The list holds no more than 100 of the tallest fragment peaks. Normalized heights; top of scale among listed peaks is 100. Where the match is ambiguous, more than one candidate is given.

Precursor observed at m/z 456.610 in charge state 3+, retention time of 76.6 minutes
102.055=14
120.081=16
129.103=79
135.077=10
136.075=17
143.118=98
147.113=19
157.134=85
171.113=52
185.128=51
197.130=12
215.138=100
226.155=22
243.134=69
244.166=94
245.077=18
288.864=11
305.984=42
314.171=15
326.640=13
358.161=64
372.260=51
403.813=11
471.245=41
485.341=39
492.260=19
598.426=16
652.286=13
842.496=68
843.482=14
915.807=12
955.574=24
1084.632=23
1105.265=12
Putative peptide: VALELDELIKPK, probability 99%
Theoretical neutral mass: 1366.8072 Da; Intensity explained: 58%; Backbone bonds with an ion: 9 of 11; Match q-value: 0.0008; Neutral mass: 1366.808 Da; Stretches of unproven order: V1-A2, D6-E7
Fragment matches: 102.055 is imm. E | 129.103 is y1-H2O | 143.118 is a2 | 147.113 is y1 | 171.113 is b2 | 226.155 is y2-H2O | 244.166 is y2 | 314.171 is int ALE | 358.161 is int ELD | 372.260 is y3 | 471.245 is int LELD | 485.341 is y4 | 598.426 is y5 | 842.496 is y7 | 955.574 is y8 | 1084.632 is y9

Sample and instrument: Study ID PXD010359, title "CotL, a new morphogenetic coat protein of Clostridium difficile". Sample from Clostridioides difficile 630. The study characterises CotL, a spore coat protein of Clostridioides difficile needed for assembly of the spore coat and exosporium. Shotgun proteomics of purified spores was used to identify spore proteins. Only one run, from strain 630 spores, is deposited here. Proteins were proteolysed with trypsin. Spectra were recorded on Q Exactive HF using HCD fragmentation.